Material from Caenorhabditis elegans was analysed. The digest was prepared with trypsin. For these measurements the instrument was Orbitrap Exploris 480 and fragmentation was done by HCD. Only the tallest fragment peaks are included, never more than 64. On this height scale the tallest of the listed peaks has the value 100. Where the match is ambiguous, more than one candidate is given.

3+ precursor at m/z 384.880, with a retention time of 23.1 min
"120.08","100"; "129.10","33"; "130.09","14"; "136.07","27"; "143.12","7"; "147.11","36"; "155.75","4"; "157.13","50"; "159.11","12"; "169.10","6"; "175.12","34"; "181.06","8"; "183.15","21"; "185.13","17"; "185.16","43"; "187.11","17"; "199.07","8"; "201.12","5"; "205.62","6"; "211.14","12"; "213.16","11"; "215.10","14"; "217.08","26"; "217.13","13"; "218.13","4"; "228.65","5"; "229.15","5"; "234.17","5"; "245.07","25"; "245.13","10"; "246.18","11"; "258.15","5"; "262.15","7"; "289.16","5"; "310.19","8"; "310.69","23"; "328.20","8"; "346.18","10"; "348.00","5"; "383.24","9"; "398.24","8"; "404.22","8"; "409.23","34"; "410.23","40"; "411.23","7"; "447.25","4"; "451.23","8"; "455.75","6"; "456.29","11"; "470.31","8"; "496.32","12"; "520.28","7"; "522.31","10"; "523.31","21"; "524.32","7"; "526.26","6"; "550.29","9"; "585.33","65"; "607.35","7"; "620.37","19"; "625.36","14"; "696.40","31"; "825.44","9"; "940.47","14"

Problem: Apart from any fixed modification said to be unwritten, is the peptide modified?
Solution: None to report.

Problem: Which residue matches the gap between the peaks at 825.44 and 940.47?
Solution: Peak-to-peak difference 115.03; matches aspartate (D), residue mass 115.03.

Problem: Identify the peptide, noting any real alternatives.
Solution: IVDEAELHVK
Confidence in the match: 99%

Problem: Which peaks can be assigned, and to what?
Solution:
- 185.16: a2
- 147.11: y1
- 129.10: y1-H2O
- 696.40: y6
- 625.36: y5
- 130.09: y1-NH3
- 940.47: y8
- 496.32: y4
- 246.18: y2
- 213.16: b2
- 825.44: y7
- 383.24: y3
- 404.22: y7-H2O++
- 451.23: int(AELH)
- 607.35: y5-H2O
- 520.28: y9++
- 229.15: y2-NH3

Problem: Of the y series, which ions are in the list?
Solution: y1, y2, y3, y4, y5, y6, y7, y8 and y9.

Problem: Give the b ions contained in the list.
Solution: b2.

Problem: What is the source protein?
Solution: F-box C protein (fbxc-24, A0A0S4XRK9), residues 372 to 381.

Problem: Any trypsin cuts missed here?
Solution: Zero missed sites.